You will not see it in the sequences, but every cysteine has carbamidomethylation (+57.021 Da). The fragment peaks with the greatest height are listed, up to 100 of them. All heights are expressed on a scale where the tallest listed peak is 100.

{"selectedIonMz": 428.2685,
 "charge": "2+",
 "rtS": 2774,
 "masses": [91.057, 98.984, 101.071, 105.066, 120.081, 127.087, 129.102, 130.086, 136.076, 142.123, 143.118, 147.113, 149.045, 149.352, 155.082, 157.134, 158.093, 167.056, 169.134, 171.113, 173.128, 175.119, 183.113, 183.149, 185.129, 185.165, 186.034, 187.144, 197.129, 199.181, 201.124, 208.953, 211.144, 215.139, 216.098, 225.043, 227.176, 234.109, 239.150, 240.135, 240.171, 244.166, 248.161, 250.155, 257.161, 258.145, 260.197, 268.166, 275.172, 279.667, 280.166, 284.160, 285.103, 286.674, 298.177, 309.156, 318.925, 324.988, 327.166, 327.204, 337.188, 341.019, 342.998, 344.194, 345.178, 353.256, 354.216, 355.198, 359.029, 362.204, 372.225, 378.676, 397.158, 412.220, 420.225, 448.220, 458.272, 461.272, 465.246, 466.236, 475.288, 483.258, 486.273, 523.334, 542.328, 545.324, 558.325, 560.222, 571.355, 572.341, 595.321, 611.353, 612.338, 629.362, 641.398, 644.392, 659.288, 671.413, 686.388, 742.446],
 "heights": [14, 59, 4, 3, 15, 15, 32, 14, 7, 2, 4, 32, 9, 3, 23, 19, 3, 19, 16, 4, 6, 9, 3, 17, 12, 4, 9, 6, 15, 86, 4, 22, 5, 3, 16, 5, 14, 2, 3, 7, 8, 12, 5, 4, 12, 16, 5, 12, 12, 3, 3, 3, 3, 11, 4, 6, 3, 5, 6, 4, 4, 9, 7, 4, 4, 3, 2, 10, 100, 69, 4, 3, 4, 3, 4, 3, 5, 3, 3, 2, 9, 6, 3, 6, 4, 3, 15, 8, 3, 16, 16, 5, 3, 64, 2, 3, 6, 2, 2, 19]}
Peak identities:
imm. Q: 101.071
y1-H2O: 129.102
y1-NH3: 130.086
y1: 147.113
a2: 199.181
b2: 227.176
y2-H2O: 257.161
y2-NH3: 258.145
int LGP: 268.166
y2: 275.172
int PIS-H2O: 280.166
y5²⁺: 286.674
int PIS: 298.177
y3-H2O: 344.194
y3-NH3: 345.178
int GPIS: 355.198
y3: 362.204
y4: 475.288
y5: 572.341
y6-H2O: 611.353
y6-NH3: 612.338
y6: 629.362
y7: 742.446
Assignment: LLGPISQK (99%)
PTMs: none
Calculated monoisotopic mass: 854.5226 Da
Mass error: -0.1 ppm
Backbone bonds with an ion: 7 of 7
Protein match: Histone deacetylase 5 (HDAC5, Q9UQL6)
Protein's organism: Homo sapiens
Observed mass: 854.522 Da

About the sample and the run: The sample is from Homo sapiens. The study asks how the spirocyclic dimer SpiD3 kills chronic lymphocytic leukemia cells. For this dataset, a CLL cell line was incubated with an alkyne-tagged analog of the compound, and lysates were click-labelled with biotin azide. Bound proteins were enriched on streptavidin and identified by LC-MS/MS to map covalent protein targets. Experimental condition: strain: OSU-CLL; material: cells; treatment: alkyne-tagged analog 19; time: 2 h; extract: click-chemistry biotin azide streptavidin pull-down, tryptic digest. The digest was prepared with trypsin. Instrument = Orbitrap Fusion Lumos; fragmentation = HCD.